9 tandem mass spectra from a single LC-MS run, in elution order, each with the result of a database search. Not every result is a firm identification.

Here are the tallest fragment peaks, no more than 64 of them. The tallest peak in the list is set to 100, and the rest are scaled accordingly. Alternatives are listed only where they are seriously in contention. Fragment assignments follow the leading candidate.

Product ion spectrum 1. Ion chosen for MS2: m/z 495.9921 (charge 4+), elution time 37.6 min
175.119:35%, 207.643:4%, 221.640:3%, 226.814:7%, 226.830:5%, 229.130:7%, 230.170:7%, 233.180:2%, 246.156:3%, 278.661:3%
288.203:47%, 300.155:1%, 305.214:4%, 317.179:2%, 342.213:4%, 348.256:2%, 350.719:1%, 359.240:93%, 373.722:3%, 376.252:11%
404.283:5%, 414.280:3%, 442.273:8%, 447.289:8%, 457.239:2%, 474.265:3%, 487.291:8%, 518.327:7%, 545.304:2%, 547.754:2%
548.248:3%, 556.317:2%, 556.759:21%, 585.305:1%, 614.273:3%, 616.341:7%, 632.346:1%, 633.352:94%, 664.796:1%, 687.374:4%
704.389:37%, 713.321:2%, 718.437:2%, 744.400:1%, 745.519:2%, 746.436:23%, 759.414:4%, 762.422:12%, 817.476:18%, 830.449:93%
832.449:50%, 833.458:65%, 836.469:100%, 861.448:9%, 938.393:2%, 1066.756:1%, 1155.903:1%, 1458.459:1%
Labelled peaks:
  175.119 y1
  556.759 y8++
  442.273 b1
  305.214 intact tag
  221.640 b1++
  548.248 y8-NH3++
  414.280 a1
  278.661 b2++
  614.273 y9++
  556.317 b2
  713.321 y11++
  547.754 y8-H2O++
  664.796 y10++
Match: [TMTpro]-HNPTDPTW[Trp->Kynurenin]YDRDR
Est. probability: 30%

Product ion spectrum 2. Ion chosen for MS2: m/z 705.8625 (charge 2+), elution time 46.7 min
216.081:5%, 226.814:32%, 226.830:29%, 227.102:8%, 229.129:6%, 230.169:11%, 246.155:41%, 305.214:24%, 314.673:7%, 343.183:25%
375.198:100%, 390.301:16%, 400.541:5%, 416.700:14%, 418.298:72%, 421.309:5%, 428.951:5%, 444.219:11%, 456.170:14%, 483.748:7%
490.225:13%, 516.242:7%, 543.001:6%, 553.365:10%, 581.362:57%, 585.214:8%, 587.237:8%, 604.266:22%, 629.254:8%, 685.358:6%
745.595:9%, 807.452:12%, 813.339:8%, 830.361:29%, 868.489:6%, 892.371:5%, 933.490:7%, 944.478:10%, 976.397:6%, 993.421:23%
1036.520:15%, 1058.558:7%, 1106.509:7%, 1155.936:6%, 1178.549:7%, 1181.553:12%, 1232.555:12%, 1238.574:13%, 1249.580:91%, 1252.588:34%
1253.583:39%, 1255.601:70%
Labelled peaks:
  375.198 y3
  418.298 b1
  581.362 b2
  246.155 y2
  830.361 y7
  305.214 intact tag
  993.421 y8
  604.266 y5
  390.301 a1
  1036.520 b6
  456.170 int. PENN[Deamidated]
  490.225 y4
  807.452 b4
  553.365 a2
  587.237 y5-NH3
  227.102 int. PE
  585.214 int. PENN[Deamidated]E
  813.339 y7-NH3
  976.397 y8-NH3
  229.129 y2-NH3
Match: [TMTpro]-LYPENN[Deamidated]EAR
Est. probability: 99%
Backbone bonds with an ion: 6 of 8
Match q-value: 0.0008

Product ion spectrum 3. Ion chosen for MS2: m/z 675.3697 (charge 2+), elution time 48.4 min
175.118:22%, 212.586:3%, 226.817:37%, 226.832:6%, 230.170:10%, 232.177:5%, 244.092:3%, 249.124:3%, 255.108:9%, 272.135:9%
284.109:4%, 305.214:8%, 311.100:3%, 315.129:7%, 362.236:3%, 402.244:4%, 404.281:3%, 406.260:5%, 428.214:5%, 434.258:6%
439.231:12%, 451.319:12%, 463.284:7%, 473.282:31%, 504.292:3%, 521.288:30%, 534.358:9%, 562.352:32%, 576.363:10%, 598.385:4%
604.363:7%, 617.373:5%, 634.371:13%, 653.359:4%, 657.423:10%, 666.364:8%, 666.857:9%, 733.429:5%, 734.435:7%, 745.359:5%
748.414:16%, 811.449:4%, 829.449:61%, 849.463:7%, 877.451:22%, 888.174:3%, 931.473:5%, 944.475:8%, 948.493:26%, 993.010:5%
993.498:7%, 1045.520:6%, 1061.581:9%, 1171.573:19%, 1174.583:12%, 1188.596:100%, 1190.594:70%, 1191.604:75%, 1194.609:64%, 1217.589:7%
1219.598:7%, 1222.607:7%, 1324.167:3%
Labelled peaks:
  829.449 y7
  473.282 y4
  521.288 b2
  948.493 b6
  877.451 b5
  175.118 y1
  748.414 b4
  634.371 b3
  272.135 y2-NH3
  666.857 parent-NH3++
  1061.581 b7
  305.214 intact tag
  666.364 parent-H2O++
  944.475 y8
  315.129 int. NQ[Deamidated]A
  849.463 a5
  931.473 b6-NH3
  428.214 int. INQ[Deamidated]A
  406.260 b1
  402.244 y3
Match: [TMTpro]-TDINQ[Deamidated]ALNR
Est. probability: 99%
Backbone bonds with an ion: 8 of 8
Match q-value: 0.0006

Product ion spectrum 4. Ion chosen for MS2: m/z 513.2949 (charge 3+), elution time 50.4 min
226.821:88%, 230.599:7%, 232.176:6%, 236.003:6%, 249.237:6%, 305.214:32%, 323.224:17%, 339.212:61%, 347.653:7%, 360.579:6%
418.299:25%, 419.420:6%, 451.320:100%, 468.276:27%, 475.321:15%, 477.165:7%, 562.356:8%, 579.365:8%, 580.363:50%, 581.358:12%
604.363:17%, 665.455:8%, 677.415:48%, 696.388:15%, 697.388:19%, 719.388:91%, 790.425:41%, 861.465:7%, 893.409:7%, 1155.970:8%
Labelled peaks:
  451.320 y1
  719.388 b4
  339.212 y3++
  580.363 y2
  677.415 y3
  790.425 b5
  305.214 intact tag
  418.299 b1
  604.363 b3
  475.321 b2
  562.356 y2-H2O
  861.465 b6
Match: [TMTpro]-LGQ[Deamidated]DAAPEK[TMTpro]
Est. probability: 99%
Backbone bonds with an ion: 8 of 8
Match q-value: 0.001

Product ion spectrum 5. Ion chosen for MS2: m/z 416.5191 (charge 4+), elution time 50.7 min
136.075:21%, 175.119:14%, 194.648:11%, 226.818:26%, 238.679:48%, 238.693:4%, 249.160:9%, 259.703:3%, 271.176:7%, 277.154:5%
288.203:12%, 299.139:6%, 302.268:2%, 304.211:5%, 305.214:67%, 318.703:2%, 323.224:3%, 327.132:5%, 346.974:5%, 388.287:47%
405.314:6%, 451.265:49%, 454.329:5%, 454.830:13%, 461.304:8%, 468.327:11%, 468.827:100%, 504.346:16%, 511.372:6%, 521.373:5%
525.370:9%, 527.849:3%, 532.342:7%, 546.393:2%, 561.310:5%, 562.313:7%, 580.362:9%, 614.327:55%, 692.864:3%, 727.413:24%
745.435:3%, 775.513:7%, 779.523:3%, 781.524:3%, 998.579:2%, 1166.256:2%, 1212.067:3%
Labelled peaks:
  468.827 b3++
  305.214 intact tag
  614.327 y4
  451.265 y3
  727.413 y5
  136.075 Y immonium
  504.346 b2
  175.119 y1
  288.203 y2
  580.362 y6++
  525.370 b4++
  249.160 int. LY-CO
  271.176 y2-NH3
  405.314 a1
  299.139 int. YY-CO
  327.132 int. YY
  277.154 int. LY
  546.393 int. K[TMTpro]L
Match: K[TMTpro]AK[TMTpro]LYYLR
Est. probability: 95%
Backbone bonds with an ion: 6 of 7
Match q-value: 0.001

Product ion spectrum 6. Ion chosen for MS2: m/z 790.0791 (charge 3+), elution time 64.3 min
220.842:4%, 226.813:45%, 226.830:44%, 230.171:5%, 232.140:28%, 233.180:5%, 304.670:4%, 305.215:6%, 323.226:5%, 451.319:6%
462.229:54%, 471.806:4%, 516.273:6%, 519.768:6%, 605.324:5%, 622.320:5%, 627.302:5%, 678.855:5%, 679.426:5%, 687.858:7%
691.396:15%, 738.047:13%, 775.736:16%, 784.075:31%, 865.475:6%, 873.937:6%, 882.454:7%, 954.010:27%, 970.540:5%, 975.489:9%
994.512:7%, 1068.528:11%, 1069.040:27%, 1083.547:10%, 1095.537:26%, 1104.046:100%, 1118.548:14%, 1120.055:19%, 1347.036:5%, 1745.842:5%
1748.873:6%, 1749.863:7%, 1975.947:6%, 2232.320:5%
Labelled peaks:
  462.229 y4
  784.075 parent-H2O+++
  232.140 y2
  954.010 b11++
  1069.040 b13++
  975.489 y14++
  994.512 b6
  882.454 y12++
  687.858 y9++
  516.273 y6++
  873.937 y12-NH3++
  865.475 b5
  305.215 intact tag
  605.324 b3
  678.855 y9-H2O++
  622.320 y8-H2O++
Match: [TMTpro]-NGEFIEITEK[TMTpro]DTEGR + a sodium ion in place of a proton (+21.982 Da) (site open)
Est. probability: 90%

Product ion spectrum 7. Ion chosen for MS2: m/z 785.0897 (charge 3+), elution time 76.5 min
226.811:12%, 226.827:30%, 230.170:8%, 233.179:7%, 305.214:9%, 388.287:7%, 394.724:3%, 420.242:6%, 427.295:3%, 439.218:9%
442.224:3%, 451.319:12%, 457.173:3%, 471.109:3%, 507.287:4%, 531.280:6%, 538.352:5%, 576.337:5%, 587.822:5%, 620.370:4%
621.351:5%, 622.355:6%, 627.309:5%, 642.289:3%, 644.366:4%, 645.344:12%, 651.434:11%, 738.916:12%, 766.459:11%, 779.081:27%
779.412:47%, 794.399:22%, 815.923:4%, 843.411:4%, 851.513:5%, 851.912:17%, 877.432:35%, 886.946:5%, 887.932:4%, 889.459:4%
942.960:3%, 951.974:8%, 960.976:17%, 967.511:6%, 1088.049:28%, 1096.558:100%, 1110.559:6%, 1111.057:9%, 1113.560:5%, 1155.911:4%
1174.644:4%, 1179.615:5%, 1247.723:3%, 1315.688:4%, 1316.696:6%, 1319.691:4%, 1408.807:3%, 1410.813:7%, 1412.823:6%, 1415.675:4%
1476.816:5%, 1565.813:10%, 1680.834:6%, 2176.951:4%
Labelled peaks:
  779.412 parent-NH3+++
  877.432 b5
  779.081 parent-H2O+++
  794.399 b11++
  851.912 b12++
  738.916 y10++
  645.344 y14+++
  451.319 y1
  651.434 y3
  766.459 y4
  305.214 intact tag
  439.218 b5++
  951.974 b14++
  531.280 b7++
  420.242 b1
  967.511 y14++
  1476.816 y10
  576.337 b2
  538.352 y2
  1179.615 y7
  587.822 b8++
  889.459 y13++
  1174.644 b8
  644.366 b9++
  942.960 b14-H2O++
Match: [TMTpro]-DRGEDALIIYDDLSK[TMTpro] with a sodium ion in place of a proton (+21.982 Da) (unlocalised)
Est. probability: 90%

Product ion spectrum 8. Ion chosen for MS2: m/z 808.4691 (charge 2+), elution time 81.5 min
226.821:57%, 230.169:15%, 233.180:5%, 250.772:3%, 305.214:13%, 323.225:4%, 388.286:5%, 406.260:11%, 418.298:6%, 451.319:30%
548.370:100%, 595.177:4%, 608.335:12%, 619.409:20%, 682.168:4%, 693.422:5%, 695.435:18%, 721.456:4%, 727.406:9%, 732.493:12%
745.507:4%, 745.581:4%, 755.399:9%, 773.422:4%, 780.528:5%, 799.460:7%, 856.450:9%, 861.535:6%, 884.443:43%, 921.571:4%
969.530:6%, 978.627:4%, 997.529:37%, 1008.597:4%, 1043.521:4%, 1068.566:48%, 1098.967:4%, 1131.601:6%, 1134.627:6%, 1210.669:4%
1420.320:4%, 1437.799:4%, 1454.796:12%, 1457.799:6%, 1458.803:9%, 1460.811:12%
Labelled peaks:
  548.370 y2
  1068.566 b6
  884.443 b4
  997.529 b5
  451.319 y1
  619.409 y3
  305.214 intact tag
  732.493 y4
  608.335 b2
  406.260 b1
  856.450 a4
  727.406 a3
  755.399 b3
  799.460 parent-H2O++
  969.530 a5
  861.535 y5
  1210.669 y7
  1008.597 y6
Match: [TMTpro]-TW[Oxidation]FELAPK[TMTpro]
Est. probability: 90%
Backbone bonds with an ion: 7 of 7
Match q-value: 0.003

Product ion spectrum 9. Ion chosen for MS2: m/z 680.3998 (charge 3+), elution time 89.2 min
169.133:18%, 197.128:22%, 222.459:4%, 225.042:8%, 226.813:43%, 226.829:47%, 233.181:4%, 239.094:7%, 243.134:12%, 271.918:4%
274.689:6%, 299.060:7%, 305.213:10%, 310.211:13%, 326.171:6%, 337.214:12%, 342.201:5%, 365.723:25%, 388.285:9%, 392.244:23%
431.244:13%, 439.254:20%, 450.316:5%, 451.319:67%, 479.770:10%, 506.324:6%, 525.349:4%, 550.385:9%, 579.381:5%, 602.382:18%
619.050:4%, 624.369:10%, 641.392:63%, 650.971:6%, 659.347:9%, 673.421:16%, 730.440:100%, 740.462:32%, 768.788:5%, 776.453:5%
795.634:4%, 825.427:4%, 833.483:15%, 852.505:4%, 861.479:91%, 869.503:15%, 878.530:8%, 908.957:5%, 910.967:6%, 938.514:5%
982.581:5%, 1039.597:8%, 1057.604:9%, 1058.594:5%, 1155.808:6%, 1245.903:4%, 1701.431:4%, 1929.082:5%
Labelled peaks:
  730.440 b5
  861.479 b6
  451.319 y1
  641.392 y2
  740.462 y3
  392.244 b1
  197.128 int. PV
  439.254 int. PVLE
  602.382 b3
  169.133 int. PV-CO
  673.421 b4
  833.483 a6
  869.503 y4
  310.211 int. PVL
  243.134 int. LE
  624.369 y2-NH3
  305.213 intact tag
  1057.604 b8
  1039.597 b8-H2O
  982.581 y5
  342.201 int. VLE
Match: [TMTpro]-SPIAGMPVLEVW[Trp->Kynurenin]K[TMTpro]
Est. probability: 90%
Backbone bonds with an ion: 10 of 12
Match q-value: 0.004

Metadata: Protein cleavage by trypsin. Instrument: Orbitrap Fusion Lumos.